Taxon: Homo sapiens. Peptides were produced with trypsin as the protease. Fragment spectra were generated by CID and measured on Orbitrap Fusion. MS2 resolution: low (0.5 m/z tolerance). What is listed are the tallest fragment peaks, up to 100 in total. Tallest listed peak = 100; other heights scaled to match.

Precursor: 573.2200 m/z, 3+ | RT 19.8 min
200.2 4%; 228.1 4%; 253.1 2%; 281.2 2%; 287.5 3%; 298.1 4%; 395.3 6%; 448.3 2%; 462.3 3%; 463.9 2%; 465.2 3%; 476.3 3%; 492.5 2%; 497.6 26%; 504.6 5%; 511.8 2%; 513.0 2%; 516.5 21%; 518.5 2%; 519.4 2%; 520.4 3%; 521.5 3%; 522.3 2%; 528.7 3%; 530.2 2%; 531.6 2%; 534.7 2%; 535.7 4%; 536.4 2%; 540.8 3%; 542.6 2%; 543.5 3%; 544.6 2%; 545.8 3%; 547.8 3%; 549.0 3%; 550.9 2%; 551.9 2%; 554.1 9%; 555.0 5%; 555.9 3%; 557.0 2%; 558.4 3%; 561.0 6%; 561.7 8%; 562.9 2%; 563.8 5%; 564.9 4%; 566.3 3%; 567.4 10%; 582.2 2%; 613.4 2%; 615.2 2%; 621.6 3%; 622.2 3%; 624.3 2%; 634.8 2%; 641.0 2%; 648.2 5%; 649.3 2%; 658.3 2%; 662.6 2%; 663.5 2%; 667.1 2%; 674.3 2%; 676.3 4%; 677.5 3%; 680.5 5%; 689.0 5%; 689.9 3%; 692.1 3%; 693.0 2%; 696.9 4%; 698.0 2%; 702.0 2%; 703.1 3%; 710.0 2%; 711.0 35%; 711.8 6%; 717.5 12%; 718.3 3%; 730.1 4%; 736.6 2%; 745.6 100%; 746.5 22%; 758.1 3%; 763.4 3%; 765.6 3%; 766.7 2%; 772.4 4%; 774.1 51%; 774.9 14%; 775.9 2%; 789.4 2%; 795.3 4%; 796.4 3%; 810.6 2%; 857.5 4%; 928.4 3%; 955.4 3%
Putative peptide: C[+57.0215]HPC[+57.0215]HAC[+57.0215]FGDWDR
Conf.: very strong, 99%
Not ruled out: nothing close
Mods: carbamidomethylation on C1, carbamidomethylation on C4 and carbamidomethylation on C7
Precursor error: +2.2 ppm
Backbone bonds with an ion: 6 of 12
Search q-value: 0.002
Order taken from the database: C1-H2, P3-H5, G9-D10, W11-R13
Labelled peaks: 298.1 -> b2+ | 476.3 -> y3+ | 567.4 -> precursor-H2O+++ | 648.2 -> y5+ | 649.3 -> y5+ M+1 | 692.1 -> b5+ | 711.0 -> y11++ | 795.3 -> y6+ | 955.4 -> y7+